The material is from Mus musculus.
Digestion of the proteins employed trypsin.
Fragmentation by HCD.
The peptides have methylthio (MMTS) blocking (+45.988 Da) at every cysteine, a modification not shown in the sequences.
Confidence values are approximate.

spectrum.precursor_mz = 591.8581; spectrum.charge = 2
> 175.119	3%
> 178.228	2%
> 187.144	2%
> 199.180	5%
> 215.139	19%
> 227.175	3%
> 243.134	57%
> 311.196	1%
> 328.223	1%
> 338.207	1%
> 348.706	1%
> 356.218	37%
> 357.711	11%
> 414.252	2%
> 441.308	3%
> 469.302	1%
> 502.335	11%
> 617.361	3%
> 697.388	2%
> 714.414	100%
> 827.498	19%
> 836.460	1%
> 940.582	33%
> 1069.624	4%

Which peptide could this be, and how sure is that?
LELLPDTLLR (prob. 0.99)

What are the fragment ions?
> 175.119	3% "y1"
> 178.228	2% "unknown"
> 187.144	2% "unknown"
> 199.180	5% "int LL-CO"
> 215.139	19% "a2"
> 227.175	3% "int LL"
> 243.134	57% "b2"
> 311.196	1% "unknown"
> 328.223	1% "a3"
> 338.207	1% "b3-H2O"
> 348.706	1% "y6-H2O 2+"
> 356.218	37% "b3"
> 357.711	11% "y6 2+"
> 414.252	2% "y7 2+"
> 441.308	3% "a4"
> 469.302	1% "b4"
> 502.335	11% "y4"
> 617.361	3% "y5"
> 697.388	2% "y6-NH3"
> 714.414	100% "y6"
> 827.498	19% "y7"
> 836.460	1% "unknown"
> 940.582	33% "y8"
> 1069.624	4% "y9"

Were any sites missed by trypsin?
No missed sites.

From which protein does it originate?
Nuclear receptor corepressor 2 (Ncor2, Q9WU42), residues 110 to 119.

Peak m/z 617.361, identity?
m/z 617.361 corresponds to y5, i.e. the last 5 residues (DTLLR), charge 1+.

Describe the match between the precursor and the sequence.
The m/z calculates to 591.8583, so the error is -0.3 ppm.